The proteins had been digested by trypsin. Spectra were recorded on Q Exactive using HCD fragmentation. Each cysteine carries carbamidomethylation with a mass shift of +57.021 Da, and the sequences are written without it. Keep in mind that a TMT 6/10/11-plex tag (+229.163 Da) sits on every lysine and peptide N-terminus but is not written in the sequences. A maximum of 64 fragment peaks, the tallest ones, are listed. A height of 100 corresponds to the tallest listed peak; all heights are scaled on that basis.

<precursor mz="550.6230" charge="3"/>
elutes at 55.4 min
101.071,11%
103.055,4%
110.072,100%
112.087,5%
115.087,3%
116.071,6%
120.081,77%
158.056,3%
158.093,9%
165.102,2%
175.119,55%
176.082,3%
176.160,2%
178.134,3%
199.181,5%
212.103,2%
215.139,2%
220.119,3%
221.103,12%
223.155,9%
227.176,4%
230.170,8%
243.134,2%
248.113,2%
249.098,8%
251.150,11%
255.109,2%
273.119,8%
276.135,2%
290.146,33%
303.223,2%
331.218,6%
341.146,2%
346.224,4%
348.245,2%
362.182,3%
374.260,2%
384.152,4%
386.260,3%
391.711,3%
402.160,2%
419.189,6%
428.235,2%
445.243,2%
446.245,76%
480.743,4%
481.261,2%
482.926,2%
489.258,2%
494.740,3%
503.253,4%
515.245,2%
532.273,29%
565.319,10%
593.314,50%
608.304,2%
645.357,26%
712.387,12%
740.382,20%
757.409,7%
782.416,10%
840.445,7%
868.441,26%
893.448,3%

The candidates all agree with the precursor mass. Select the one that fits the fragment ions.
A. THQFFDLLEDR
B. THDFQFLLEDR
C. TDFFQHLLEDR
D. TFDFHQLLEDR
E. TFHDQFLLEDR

Answer: C

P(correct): 99%
Peaks accounted for:
m/z 101.071: immonium Q
m/z 110.072: immonium H
m/z 112.087: immonium R-NH3
m/z 120.081: immonium F
m/z 158.093: y(1)-NH3
m/z 175.119: y(1)
m/z 199.181: int LL-CO
m/z 215.139: int LE-CO
m/z 223.155: int HL-CO
m/z 227.176: int LL
m/z 230.170: cleaved tag
m/z 243.134: int LE
m/z 251.150: int HL
m/z 273.119: y(2)-NH3
m/z 276.135: int FQ
m/z 290.146: y(2)
m/z 303.223: a(1)
m/z 331.218: b(1)
m/z 391.711: y(6) 2+
m/z 402.160: y(3)-NH3
m/z 419.189: y(3)
m/z 428.235: b(2)-H2O
m/z 446.245: b(2)
m/z 494.740: b(6)-NH3 2+
m/z 503.253: b(6) 2+
m/z 515.245: y(4)-NH3
m/z 532.273: y(4)
m/z 565.319: a(3)
m/z 593.314: b(3)
m/z 645.357: y(5)
m/z 712.387: a(4)
m/z 740.382: b(4)
m/z 782.416: y(6)
m/z 840.445: a(5)
m/z 868.441: b(5)
m/z 893.448: y(7)-NH3